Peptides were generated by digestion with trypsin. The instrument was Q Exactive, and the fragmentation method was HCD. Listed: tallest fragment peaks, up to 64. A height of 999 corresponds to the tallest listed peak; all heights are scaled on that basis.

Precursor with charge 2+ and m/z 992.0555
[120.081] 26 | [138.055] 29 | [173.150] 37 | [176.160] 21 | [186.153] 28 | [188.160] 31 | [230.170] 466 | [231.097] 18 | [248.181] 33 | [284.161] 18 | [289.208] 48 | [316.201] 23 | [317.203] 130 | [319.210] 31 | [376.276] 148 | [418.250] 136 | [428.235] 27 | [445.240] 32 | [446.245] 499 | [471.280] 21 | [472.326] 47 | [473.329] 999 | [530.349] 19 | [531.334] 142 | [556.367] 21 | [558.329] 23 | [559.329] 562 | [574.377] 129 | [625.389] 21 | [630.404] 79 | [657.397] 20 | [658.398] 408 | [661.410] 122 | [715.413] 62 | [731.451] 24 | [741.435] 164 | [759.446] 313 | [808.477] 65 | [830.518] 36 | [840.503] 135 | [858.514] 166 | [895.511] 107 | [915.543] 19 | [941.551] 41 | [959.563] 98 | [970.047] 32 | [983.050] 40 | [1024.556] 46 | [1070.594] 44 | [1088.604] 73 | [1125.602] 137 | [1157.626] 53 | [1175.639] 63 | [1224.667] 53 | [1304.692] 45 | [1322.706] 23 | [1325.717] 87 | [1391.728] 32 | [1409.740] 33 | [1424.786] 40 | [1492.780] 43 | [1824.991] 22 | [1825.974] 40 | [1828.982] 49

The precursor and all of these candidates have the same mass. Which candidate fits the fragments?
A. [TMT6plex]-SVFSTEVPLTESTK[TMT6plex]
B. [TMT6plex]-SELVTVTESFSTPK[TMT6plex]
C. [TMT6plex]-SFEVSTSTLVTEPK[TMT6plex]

[TMT6plex]-SELVTVTESFSTPK[TMT6plex], listed as B.

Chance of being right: 99%
Assigned peaks: 120.08 immonium F, 230.17 tag ion, 231.10 int TE, 289.21 a1, 317.20 b1, 376.28 y1, 418.25 a2, 428.24 b2-H2O, 446.25 b2, 473.33 y2, 531.33 a3, 556.37 y3-H2O, 559.33 b3, 574.38 y3, 630.40 a4, 658.40 b4, 661.41 y4, 731.45 a5, 741.44 b5-H2O, 759.45 b5, 808.48 y5, 830.52 a6, 840.50 b6-H2O, 858.51 b6, 895.51 y6, 941.55 b7-H2O, 959.56 b7, 983.05 precursor-H2O(2+), 1024.56 y7, 1070.59 b8-H2O, 1088.60 b8, 1125.60 y8, 1157.63 b9-H2O, 1175.64 b9, 1224.67 y9, 1304.69 b10-H2O, 1322.71 b10, 1325.72 y10, 1391.73 b11-H2O, 1409.74 b11, 1424.79 y11, 1492.78 b12-H2O